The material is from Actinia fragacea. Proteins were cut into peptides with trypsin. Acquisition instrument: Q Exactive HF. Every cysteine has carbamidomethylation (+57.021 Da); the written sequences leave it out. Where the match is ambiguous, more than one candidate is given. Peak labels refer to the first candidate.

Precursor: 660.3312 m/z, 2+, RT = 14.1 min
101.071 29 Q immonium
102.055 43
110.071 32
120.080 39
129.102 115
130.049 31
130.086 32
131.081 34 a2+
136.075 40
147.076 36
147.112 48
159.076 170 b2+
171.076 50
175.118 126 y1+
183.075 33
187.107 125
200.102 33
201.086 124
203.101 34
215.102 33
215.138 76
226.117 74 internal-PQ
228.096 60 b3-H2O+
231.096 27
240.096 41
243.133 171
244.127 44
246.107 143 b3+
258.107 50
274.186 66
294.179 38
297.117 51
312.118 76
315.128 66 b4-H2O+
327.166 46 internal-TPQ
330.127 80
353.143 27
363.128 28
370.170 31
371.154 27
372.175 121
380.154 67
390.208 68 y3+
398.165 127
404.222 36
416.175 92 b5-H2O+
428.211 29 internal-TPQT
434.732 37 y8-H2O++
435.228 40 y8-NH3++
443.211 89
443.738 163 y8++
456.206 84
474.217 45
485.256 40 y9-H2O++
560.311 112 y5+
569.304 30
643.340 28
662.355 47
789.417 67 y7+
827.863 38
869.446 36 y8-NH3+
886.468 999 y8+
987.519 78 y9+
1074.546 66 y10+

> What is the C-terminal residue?
The residue is arginine (R).

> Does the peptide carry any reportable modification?
None.

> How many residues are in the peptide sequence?
A total of 13 residues.

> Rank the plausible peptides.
{"TGSSTPQTGLSQR": 0.99}